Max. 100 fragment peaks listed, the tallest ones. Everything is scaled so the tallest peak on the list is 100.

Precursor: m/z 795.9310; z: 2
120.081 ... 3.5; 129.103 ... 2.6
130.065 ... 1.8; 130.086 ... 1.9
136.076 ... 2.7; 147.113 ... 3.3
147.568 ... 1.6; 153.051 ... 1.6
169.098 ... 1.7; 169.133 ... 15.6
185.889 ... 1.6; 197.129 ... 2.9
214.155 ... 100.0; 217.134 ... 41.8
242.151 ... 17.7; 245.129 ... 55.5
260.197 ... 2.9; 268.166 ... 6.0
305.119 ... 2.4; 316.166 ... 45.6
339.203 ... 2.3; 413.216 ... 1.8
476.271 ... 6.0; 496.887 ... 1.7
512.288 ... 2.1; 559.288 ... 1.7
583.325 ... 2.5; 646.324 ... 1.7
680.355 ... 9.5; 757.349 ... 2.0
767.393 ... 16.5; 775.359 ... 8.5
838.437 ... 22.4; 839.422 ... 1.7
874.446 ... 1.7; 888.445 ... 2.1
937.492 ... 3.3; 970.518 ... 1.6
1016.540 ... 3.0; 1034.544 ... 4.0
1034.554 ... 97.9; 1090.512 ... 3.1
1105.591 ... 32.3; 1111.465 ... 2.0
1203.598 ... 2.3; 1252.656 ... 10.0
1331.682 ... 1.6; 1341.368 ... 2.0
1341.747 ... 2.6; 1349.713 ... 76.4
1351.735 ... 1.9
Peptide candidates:
#1 [+57.0215]-ALPFAPVASGFSEIK, medium, 65%
Annotation: 120.081 is imm. F | 129.103 is y(1)-H2O+ | 130.086 is y(1)-NH3+ | 147.113 is y(1)+ | 169.098 is internal-AP | 169.133 is internal-PV-CO | 197.129 is internal-PV | 214.155 is a(2)+ | 217.134 is internal-PF-CO | 242.151 is b(2)+ | 245.129 is internal-PF | 260.197 is y(2)+ | 268.166 is internal-APV | 316.166 is internal-PFA | 339.203 is b(3)+ | 413.216 is internal-PFAP | 476.271 is y(4)+ | 512.288 is internal-PFAPV | 559.288 is internal-PVASGF | 583.325 is internal-PFAPVA | 680.355 is y(6)+ | 767.393 is y(7)+ | 838.437 is y(8)+ | 937.492 is y(9)+ | 1016.540 is y(10)-H2O+ | 1034.554 is y(10)+ | 1105.591 is y(11)+ | 1252.656 is y(12)+ | 1331.682 is b(13)+ | 1349.713 is y(13)+

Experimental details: The sample is from Verticillium dahliae JR2. The sample: strain: JR2; material: mycelium; medium: potato dextrose medium; time: 72 h growth; extract: GFP-Trap affinity pull-down. The digestion used trypsin. The mass spectrometer used for acquisition was Q Exactive HF. Note that fragments of known charge are reported as if singly charged.